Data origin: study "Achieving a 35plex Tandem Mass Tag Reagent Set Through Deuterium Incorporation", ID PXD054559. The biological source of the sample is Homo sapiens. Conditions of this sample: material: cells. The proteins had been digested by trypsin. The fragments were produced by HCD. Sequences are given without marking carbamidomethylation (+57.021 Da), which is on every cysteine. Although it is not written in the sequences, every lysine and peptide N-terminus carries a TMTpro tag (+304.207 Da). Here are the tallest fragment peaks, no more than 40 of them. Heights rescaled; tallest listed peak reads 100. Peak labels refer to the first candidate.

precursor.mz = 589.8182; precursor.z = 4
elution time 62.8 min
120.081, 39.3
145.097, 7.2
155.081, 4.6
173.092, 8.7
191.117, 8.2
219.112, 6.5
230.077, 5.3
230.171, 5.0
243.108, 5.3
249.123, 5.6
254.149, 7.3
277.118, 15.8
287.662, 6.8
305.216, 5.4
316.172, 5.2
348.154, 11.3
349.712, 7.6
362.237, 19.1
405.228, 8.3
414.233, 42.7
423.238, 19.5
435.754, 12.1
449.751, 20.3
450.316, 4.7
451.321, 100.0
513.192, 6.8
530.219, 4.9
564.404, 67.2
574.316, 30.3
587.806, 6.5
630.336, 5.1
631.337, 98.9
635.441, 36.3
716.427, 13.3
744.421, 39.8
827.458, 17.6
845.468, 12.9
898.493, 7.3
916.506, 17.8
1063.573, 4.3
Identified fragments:
* 451.321 = y1 +K
* 564.404 = y2 +I
* 635.441 = y3 +A
* 362.237 = b1 +G
* 574.316 = b3 +PD
* 631.337 = b4 +G
* 744.421 = b5 +L
* 845.468 = b6 +T
* 916.506 = b7 +A
* 1063.573 = b8 +F
* 827.458 = b6-H2O
* 898.493 = b7-H2O
* 716.427 = a5
* 145.097 = int TA-CO
* 155.081 = int TA-H2O
* 173.092 = int TA
* 191.117 = int AF-CO
* 219.112 = int AF
* 230.077 = int DN
* 243.108 = int NQ
* 249.123 = int FE-CO
* 277.118 = int FE
* 348.154 = int AFE
* 120.081 = Imm-F
* 305.216 = whole tag
Call: GPDGLTAFEATDNQAIK (probable, 90%)
Modified residues: only the fixed ones
Molecular formula: C91[13C]14H168N22[15N]4O34
Intensity explained: 78%
Bonds covered: 10 of 16
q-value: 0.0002
Taxon: Homo sapiens
Observed mass: 2355.244 Da
Order not shown by the fragments: P2-D3, E9-Q14